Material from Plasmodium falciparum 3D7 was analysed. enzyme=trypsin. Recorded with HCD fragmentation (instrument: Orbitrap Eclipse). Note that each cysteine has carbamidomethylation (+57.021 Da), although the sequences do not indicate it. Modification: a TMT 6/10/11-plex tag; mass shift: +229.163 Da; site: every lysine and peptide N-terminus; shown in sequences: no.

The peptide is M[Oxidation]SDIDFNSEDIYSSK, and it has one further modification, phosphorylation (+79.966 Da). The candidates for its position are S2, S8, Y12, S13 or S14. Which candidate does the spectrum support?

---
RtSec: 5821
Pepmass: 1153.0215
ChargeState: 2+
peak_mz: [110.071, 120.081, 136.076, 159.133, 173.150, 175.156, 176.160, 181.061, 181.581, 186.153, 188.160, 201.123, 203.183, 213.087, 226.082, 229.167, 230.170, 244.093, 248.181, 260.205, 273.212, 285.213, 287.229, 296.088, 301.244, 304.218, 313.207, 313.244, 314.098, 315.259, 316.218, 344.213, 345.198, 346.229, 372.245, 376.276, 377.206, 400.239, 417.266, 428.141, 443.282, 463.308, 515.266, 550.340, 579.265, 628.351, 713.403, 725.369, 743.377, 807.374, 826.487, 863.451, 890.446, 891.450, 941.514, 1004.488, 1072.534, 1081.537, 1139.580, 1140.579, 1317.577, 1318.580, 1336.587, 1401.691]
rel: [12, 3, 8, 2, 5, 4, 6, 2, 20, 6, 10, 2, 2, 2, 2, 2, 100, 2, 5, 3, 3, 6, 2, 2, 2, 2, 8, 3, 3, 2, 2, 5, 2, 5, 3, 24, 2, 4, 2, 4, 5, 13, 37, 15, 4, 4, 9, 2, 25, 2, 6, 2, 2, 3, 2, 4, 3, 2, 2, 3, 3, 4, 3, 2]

The evidence from y4 at 713.403, y5 at 826.487 and y6 at 941.514 fits S8 and not Y12. Putting the modification on S8 matches y3 at 550.340, y4 at 713.403 and y5 at 826.487; putting it on S13 does not. Take b3 at 579.265 and b5 at 807.374: this evidence fits S8 and not S2. Position of the modification: S8. Written out: M[Oxidation]SDIDFNS[Phospho]EDIYSSK.

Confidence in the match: 99%
Peak annotations: F immonium 120.081; Y immonium 136.076; tag ion 230.170; y1 376.276; b1 377.206; b2-CH4SO 400.239; y2 463.308; b3-CH4SO 515.266; y3 550.340; b3 579.265; b4-CH4SO 628.351; y4 713.403; b5-CH4SO 743.377; b5 807.374; y5 826.487; b6-CH4SO 890.446; y6 941.514; b7-CH4SO 1004.488; y8-H3PO4 1139.580; y8-H3PO4 M+1 1140.579